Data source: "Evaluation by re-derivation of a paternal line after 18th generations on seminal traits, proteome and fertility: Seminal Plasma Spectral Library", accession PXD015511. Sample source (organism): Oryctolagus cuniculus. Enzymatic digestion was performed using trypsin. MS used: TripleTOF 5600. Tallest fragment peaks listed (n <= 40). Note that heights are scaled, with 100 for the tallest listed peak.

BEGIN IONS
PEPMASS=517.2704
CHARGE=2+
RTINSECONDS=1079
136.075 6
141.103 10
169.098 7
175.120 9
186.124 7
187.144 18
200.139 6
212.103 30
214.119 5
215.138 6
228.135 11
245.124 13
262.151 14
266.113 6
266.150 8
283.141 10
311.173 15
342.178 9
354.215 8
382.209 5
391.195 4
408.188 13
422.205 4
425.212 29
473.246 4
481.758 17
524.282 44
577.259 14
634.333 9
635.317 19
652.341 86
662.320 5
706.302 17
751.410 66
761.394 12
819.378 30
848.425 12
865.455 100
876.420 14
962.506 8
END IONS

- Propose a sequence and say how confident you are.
  APNVQVYSR
Confidence: 90%

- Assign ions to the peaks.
  136.075: imm Y, 141.103: a2, 169.098: b2, 175.120: y1, 186.124: int(NV-CO), 200.139: int(VQ-CO), 212.103: int(PN), 214.119: int(NV), 228.135: int(VQ), 245.124: y2-NH3, 262.151: y2, 266.113: b3-NH3, 283.141: b3, 311.173: int(PNV), 342.178: int(NVQ), 354.215: a4, 382.209: b4, 391.195: int(QVY), 408.188: y3-NH3, 425.212: y3, 473.246: y8-NH3++, 481.758: y8++, 524.282: y4, 634.333: y5-H2O, 635.317: y5-NH3, 652.341: y5, 751.410: y6, 848.425: y7-NH3, 865.455: y7, 962.506: y8

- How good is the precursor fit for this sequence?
  The m/z should be 517.2749 in theory, so the error is -8.7 ppm.

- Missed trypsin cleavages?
  None present.

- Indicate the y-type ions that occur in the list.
  y1, y2, y3, y4, y5, y6, y7 and y8.

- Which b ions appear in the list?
  b2, b3 and b4.